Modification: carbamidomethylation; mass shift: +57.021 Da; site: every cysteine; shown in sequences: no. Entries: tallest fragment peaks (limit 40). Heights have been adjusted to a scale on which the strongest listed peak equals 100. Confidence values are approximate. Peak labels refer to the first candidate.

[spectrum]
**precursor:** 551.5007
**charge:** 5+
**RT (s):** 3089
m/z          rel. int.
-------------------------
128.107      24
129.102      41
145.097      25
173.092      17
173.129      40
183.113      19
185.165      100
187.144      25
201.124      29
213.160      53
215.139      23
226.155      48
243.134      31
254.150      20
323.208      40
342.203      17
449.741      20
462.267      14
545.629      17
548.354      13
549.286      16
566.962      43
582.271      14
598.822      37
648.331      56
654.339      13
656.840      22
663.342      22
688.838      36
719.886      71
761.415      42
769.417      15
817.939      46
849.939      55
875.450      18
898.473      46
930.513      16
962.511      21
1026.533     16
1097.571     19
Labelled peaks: a2 (173.129), b2-H2O (183.113), b2 (201.124), b3-H2O (254.150), internal PKP (323.208), internal PKPPK (548.354), y14^3+ (566.962), y4 (582.271), y11-CH4SO^2+ (656.840), y11^2+ (688.838), y14-CH4SO^2+ (817.939), y14^2+ (849.939), y7-CH4SO (875.450), y16-CH4SO^2+ (930.513), y16^2+ (962.511)
Putative IDs:
  VTASSGITIPKPPKPPDKPLM[Oxidation]PYM[Oxidation]R 60%
Apparently also in the isolation window: LVLEVAQHLGESTVR [z=3] - b2 (213.160), y4 (462.267), y6 (648.331), y7 (761.415), y8 (898.473), y9 (1026.533), y10 (1097.571)

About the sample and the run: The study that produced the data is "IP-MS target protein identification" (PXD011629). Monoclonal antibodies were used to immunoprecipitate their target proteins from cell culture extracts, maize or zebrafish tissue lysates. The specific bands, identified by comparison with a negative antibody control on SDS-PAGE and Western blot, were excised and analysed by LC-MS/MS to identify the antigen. The digesting enzyme was trypsin. The fragmentation method was HCD.